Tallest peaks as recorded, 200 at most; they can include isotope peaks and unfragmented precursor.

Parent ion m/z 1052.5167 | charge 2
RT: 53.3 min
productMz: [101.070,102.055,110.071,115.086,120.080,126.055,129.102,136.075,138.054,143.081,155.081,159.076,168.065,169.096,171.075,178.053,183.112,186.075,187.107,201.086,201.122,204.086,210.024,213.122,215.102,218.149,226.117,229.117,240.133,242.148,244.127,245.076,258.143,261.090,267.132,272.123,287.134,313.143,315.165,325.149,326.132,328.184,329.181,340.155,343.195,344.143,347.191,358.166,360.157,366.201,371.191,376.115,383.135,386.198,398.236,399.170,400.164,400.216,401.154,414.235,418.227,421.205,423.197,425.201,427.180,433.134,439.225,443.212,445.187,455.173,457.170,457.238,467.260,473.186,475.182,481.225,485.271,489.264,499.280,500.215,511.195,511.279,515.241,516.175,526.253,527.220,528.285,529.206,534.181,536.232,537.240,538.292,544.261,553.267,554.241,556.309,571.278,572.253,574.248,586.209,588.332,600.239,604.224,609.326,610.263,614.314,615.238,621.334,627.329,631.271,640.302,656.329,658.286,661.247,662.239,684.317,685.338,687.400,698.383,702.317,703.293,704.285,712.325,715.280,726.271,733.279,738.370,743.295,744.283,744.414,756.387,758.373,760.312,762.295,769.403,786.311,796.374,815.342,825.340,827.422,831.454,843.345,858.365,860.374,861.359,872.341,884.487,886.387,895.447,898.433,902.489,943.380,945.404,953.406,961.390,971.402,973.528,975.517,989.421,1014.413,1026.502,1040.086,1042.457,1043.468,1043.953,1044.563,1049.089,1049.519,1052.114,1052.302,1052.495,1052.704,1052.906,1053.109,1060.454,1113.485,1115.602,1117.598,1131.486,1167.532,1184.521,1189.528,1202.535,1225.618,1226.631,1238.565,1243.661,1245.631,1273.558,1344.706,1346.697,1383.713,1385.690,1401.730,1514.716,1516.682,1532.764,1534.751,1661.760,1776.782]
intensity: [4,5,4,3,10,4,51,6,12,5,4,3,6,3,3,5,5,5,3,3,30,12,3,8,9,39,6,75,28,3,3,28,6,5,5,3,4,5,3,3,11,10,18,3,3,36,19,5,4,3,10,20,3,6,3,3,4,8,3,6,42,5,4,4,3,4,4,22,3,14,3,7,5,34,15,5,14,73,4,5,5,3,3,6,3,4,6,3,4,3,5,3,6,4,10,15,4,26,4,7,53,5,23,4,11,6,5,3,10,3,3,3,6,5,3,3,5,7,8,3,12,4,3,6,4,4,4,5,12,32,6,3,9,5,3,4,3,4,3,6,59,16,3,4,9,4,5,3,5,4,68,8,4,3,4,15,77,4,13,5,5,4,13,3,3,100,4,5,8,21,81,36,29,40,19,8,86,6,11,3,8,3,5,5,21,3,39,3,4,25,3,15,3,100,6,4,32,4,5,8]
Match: VEVDEMGTQAAAASGVVAAEKA (0.99)
Monoisotopic mass: 2103.0154 Da
Precursor error: +1.6 ppm
Matched intensity: 63%
Precursor neutral mass: 2103.019 Da
Residues whose order the peaks leave open: V1-E2, K21-A22
Fragment matches:
1044.563 y12
1401.730 y16
1115.602 y13
973.528 y11
229.117 b2
489.264 y5
902.489 y10
831.454 y9
588.332 y6
418.227 y4
218.149 y2
1243.661 y14
344.143 int(EVD)
473.186 int(EVDE)
1532.764 y17
744.414 y8
201.122 a2
240.133 int(EK-H2O)
245.076 int(DE)
572.253 b5
1344.706 y15
443.212 b4
1226.631 y14-NH3
376.115 int(DEM)
347.191 y3
1060.454 b10
329.181 y3-H2O
843.345 b8-H2O
1383.713 y16-H2O
971.402 b9-H2O
475.182 int(VDEM)
989.421 b9
703.293 b6
326.132 int(EVD-H2O)
1131.486 b11
328.184 b3
371.191 int(VAAE)
554.241 b5-H2O
215.102 int(VD)
760.312 b7
861.359 b8
1113.485 b11-H2O
1184.521 b12-H2O
400.216 y4-H2O
687.400 y7
226.117 int(SGV-H2O)
258.143 int(EK)
544.261 a5
1202.535 b12
143.081 int(AA)
102.055 E immonium
261.090 int(EM)
884.487 y10-H2O
101.070 Q immonium
433.134 int(DEMG)
425.201 b4-H2O
287.134 int(GTQ)
1273.558 b13
1516.682 b16
115.086 int(AA-CO)
272.123 int(AAE)
242.148 int(VAA)
315.165 int(ASGV)
244.127 int(SGV)
201.086 int(AE)
187.107 int(VD-CO)
343.195 int(SGVV)
758.373 y17-NH3^2+
159.076 int(GT)

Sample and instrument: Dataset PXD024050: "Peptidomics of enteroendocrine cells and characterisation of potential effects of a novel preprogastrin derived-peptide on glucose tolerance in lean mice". The sample derives from Mus musculus. Measurement was carried out with no protease digestion. Instrument of acquisition: Q Exactive.